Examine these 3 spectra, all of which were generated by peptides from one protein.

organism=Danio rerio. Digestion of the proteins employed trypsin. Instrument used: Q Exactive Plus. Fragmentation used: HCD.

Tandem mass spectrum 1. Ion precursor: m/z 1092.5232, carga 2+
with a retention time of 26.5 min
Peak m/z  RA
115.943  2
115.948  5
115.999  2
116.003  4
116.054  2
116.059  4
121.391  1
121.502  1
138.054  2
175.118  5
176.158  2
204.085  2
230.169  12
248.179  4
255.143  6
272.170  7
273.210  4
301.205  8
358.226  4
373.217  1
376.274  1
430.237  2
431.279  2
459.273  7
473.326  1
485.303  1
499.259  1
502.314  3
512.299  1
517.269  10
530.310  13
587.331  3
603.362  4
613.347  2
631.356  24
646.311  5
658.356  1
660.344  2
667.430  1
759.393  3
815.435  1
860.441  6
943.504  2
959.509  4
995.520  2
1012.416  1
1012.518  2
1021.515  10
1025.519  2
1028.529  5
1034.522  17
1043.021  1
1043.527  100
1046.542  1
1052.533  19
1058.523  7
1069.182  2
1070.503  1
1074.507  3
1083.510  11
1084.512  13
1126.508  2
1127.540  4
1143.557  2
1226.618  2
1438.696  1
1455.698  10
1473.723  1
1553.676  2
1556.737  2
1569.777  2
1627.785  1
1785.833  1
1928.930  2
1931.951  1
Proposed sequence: (tmt)-AGTATPSQDS(ph)VTLESGTPR [confident]
Explained peaks:
175.118 y1
230.169 whole tag
255.143 y2-NH3
272.170 y2
273.210 a1
301.205 b1
358.226 b2
373.217 y3
430.237 y4
431.279 a3
459.273 b3
499.259 y5-H2O
502.314 a4
512.299 b4-H2O
517.269 y5
530.310 b4
603.362 a5
613.347 b5-H2O
631.356 b5
646.311 y6
759.393 y7
815.435 b7
860.441 y8
943.504 b8
959.509 y9
1028.529 y10-H3PO4
1043.527 parent-H3PO4++
1058.523 b9
1083.510 parent-H2O++
1126.508 y10
1127.540 b10-H3PO4
1143.557 y11-H3PO4
1226.618 b11-H3PO4
1455.698 y14-H3PO4
1553.676 y14
1556.737 y15-H3PO4
1569.777 b14-H3PO4
1627.785 y16-H3PO4
1785.833 y18-H3PO4

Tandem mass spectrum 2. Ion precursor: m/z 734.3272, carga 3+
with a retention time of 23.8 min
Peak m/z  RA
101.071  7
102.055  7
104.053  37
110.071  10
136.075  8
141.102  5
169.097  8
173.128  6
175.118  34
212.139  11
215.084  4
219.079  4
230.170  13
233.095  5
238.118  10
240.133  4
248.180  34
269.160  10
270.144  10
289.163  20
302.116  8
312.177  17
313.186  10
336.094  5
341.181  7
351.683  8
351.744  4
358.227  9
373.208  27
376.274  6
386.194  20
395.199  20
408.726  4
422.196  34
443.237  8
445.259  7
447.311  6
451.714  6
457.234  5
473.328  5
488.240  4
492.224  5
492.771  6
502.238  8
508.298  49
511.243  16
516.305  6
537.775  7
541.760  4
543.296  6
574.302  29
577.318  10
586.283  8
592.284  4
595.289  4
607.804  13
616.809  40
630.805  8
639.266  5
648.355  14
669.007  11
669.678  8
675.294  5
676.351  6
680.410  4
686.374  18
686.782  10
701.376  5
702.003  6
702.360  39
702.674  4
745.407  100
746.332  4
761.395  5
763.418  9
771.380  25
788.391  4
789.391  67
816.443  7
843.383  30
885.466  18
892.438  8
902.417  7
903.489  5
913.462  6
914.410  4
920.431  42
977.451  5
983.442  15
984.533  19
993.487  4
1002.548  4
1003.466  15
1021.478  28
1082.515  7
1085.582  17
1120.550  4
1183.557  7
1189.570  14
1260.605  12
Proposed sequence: (tmt)-QSEQSMTVS(ph)APAS(ph)PVHR [confident]
Explained peaks:
101.071 immonium Q
102.055 immonium E
104.053 immonium M
110.071 immonium H
141.102 internal AP-CO
169.097 internal AP
175.118 y1
215.084 internal MT-H2O
219.079 internal SM
230.170 whole tag
233.095 internal MT
240.133 internal APA
289.163 y5-H3PO4++
312.177 y2
336.094 internal S(ph)AP
358.227 b1
373.208 y7-H3PO4++
408.726 y8-H3PO4++
422.196 y7++
445.259 b2
492.224 y9-H3PO4++
508.298 y4
541.760 y10-H3PO4++
574.302 b3
577.318 y5-H3PO4
592.284 y11-H3PO4++
648.355 y6-H3PO4
675.294 y5
702.360 b4
745.407 y7-H3PO4
746.332 y6
761.395 a5
771.380 b5-H2O
789.391 b5
816.443 y8-H3PO4
843.383 y7
892.438 a6
902.417 b6-H2O
920.431 b6
983.442 y9-H3PO4
993.487 a7
1003.466 b7-H2O
1021.478 b7
1082.515 y10-H3PO4
1120.550 b8
1183.557 y11-H3PO4
1189.570 b9-H3PO4
1260.605 b10-H3PO4

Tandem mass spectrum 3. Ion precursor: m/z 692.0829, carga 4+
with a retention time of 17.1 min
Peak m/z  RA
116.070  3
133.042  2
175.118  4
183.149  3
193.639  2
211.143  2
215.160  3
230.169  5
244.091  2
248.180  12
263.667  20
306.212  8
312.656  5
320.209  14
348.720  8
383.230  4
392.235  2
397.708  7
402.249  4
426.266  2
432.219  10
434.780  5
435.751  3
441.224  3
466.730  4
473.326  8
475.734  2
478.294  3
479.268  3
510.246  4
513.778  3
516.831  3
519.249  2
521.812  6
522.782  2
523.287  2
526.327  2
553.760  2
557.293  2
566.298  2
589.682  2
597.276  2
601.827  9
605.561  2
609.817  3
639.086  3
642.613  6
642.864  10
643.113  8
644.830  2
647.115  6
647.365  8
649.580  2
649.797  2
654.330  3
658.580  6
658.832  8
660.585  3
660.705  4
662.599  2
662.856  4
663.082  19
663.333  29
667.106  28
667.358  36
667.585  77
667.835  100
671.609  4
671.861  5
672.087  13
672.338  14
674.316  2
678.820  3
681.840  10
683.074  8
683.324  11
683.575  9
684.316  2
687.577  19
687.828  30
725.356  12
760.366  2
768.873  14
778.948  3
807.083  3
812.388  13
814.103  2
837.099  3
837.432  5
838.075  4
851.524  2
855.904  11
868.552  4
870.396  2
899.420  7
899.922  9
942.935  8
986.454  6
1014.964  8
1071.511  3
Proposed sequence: (tmt)-RAS(ph)IGSSSSSSSC(cam)C(cam)SSPAARPK(tmt) [confident]
Explained peaks:
133.042 immonium C(cam)
193.639 b1++
230.169 whole tag
263.667 b3-H3PO4++
312.656 b3++
320.209 b4-H3PO4++
348.720 b5-H3PO4++
392.235 b6-H3PO4++
397.708 b5++
426.266 y6-NH3++
432.219 b6-H2O++
434.780 y6++
435.751 b7-H3PO4++
441.224 b6++
473.326 y2
475.734 b7-H2O++
478.294 y7++
479.268 b8-H3PO4++
519.249 b8-H2O++
521.812 y8++
522.782 b9-H3PO4++
523.287 b9-H3PO4++ M+1
526.327 b3-H3PO4
566.298 b10-H3PO4++
601.827 y9++
609.817 b11-H3PO4++
649.797 b11-H2O++
667.585 parent-H3PO4++++
667.835 parent-H3PO4++++ M+1
681.840 y10++
687.577 parent-H2O++++
687.828 parent-NH3++++
725.356 y11++
760.366 y12-NH3++
768.873 y12++
812.388 y13++
851.524 y6-NH3
855.904 y14++
868.552 y6
899.420 y15++
899.922 y15++ M+1
942.935 y16++
986.454 y17++
1014.964 y18++
1071.511 y19++

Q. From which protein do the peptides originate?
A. Cordon-bleu protein-like 1b (cobll1b, A0A8M6Z2T6).

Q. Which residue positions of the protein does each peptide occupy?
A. QSEQSMTVSAPASPVHR (293-309), AGTATPSQDSVTLESGTPR (465-483), RASIGSSSSSSSCCSSPAARPK (877-898).

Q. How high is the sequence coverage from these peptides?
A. A total of 58 of 1089 residues (5%).